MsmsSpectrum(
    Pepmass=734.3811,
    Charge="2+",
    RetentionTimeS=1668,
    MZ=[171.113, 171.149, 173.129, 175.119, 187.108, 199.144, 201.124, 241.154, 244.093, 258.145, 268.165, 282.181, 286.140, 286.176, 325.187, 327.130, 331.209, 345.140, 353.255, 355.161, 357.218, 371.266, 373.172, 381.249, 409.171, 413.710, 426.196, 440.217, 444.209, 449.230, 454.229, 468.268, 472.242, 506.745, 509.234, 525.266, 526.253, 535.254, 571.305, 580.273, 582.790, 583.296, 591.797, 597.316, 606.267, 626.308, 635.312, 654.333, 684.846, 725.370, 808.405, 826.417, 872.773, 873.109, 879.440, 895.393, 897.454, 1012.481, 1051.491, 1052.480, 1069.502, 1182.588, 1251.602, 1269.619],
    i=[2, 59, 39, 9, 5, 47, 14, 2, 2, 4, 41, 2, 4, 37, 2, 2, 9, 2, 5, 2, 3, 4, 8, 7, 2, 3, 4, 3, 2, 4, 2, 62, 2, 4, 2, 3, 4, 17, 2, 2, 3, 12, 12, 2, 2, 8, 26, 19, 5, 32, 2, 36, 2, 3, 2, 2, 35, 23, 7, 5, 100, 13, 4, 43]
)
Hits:
1) VVSIGDATAADHGVR, firm, 99%
Modifications: none | Theoretical neutral mass: 1466.7478 Da | Share of listed intensity explained: 94% | Cleavages seen: 13 of 14 | Protein match: Oxidoreductase (FRAAL3434, Q0RK80) | Species: Frankia alni | Residues whose order the peaks leave open: G13-V14
Peak identities: 1069.502 y11, 468.268 y4, 171.149 a2, 199.144 b2, 1269.619 y13, 268.165 b3-H2O, 173.129 internal SI-CO, 286.176 b3, 826.417 y8, 897.454 y9, 725.370 y7, 635.312 y13++, 1012.481 y10, 654.333 y6, 535.254 y11++, 201.124 internal SI, 1182.588 y12, 591.797 y12++, 583.296 y5, 175.119 y1, 331.209 y3, 626.308 y13-H2O++, 373.172 internal SIGD, 381.249 b4-H2O, 1051.491 y11-H2O, 187.108 internal VS, 1052.480 y11-NH3, 684.846 y14++, 449.230 y9++, 526.253 y11-H2O++, 258.145 internal SIG, 1251.602 y13-H2O, 506.745 y10++, 286.140 internal IGD, 413.710 y8++, 582.790 y12-H2O++, 879.440 y9-H2O, 808.405 y8-H2O, 571.305 b6, 244.093 internal GDA, 345.140 internal GDAT, 171.113 internal IG

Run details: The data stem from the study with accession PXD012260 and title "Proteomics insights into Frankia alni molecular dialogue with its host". Derived from Frankia alni ACN14a. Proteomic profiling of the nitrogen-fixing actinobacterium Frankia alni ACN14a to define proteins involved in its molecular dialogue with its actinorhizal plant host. The sample: strain: ACN14a. Proteolysis: trypsin. Acquired on Q Exactive.